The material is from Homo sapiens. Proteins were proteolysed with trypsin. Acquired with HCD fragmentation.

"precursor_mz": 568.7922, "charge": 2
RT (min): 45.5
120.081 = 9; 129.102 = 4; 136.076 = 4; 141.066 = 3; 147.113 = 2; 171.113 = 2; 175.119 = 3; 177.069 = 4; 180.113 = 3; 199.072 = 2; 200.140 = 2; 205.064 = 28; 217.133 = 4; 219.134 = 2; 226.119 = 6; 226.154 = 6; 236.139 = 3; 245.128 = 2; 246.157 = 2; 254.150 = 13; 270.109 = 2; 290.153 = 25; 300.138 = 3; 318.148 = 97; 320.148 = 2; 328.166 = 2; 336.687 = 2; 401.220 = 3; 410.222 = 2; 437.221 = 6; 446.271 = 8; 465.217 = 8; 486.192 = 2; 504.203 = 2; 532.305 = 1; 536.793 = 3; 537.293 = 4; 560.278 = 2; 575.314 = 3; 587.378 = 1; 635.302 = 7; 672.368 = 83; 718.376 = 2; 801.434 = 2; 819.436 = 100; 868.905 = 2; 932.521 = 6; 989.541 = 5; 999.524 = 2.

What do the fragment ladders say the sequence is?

Neutral mass 1135.570 Da (precursor m/z 568.7922, 2+).

y series read C-terminus first; origin at water plus a proton (19.018):
y1 175.119: +156.101 = R
y2 246.157: +71.038 = A
y4 446.271: +200.114 = possibly L/I + S, or T + V
y5 575.314: +129.043 = E
y6 672.368: +97.054 = P
y7 819.436: +147.068 = F
y8 932.521: +113.085 = L/I
y9 989.541: +57.020 = G
Intact peptide (MH+) less the final y ion: 147.04 = M(+15.99)

Take a proton (1.007) as the start and read the b series from the N-terminus:
b2 205.064: +204.057 = possibly G + M(+15.99)
b3 318.148: +113.084 = L/I
b4 465.217: +147.069 = F

Together the steps give M(+15.99)GLFPE(200.114 Da)AR, with each open stretch written as its mass. I and L are not distinguished.

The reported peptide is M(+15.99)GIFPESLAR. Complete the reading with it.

- SL: calculated 200.116, observed 200.114
Whole peptide: calculated 1135.570 Da, measured 1135.570.

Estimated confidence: almost certain, 99%
Ions assigned:
- 819.436: y7
- 318.148: b3
- 672.368: y6
- 205.064: b2
- 290.153: a3
- 254.150: b3-CH4SO
- 120.081: F immonium
- 465.217: b4
- 446.271: y4
- 932.521: y8
- 437.221: a4
- 989.541: y9
- 217.133: internal FP-CO
- 537.293: p-CH4SO^2 isotope
- 177.069: a2
- 536.793: p-CH4SO^2
- 575.314: y5
- 175.119: y1
- 141.066: b2-CH4SO
- 401.220: y7-H2O^2
- 300.138: b3-H2O
- 336.687: y6^2
- 410.222: y7^2
- 246.157: y2
- 245.128: internal FP
- 171.113: internal GI
- 560.278: p-NH3^2